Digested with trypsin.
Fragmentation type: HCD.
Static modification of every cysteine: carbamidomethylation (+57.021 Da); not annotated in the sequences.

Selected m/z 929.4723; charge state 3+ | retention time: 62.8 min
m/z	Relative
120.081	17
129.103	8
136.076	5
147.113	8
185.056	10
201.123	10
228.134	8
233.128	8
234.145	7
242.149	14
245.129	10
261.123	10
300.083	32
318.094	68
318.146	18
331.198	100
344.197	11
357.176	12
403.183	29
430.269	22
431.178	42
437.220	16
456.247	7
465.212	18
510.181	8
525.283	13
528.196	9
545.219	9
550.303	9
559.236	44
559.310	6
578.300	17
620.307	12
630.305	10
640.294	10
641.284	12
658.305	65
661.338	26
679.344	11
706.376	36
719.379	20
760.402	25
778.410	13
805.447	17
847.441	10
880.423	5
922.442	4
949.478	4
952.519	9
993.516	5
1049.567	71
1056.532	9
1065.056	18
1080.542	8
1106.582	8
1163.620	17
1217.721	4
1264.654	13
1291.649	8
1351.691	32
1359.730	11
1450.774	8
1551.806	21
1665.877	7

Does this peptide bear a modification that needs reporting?
The answer is no.

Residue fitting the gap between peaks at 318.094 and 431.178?
The gap is 113.084, which matches leucine or isoleucine (L/I), residue mass 113.084.

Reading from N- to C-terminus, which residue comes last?
K (lysine).

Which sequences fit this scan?
DSDIQVPYGFLTVSTNPFVFEVPSK
Estimated confidence: confident

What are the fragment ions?
147.113 y(1), 234.145 y(2), 331.198 y(3), 430.269 y(4), 559.310 y(5), 706.376 y(6), 805.447 y(7), 952.519 y(8), 1049.567 y(9), 525.283 y(9)^2+, 1163.620 y(10), 1264.654 y(11), 1351.691 y(12), 1450.774 y(13), 1551.806 y(14), 1065.056 y(19)^2+, 318.094 b(3), 431.178 b(4), 559.236 b(5), 658.305 b(6), 129.103 y(1)-H2O, 1056.532 y(19)-NH3^2+, 185.056 b(2)-H2O, 300.083 b(3)-H2O, 640.294 b(6)-H2O, 641.284 b(6)-NH3, 403.183 a(4), 201.123 internal TV, 228.134 internal QV, 233.128 internal PY-CO, 242.149 internal IQ, 245.129 internal PF, 261.123 internal PY, 318.146 internal PYG, 344.197 internal PFV, 357.176 internal DIQ, 456.247 internal DIQV, 465.212 internal PYGF, 578.300 internal PYGFL, 620.307 internal PFVFE, 679.344 internal PYGFLT, 719.379 internal PFVFEV, 120.081 imm. F, 136.076 imm. Y

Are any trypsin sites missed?
None were missed.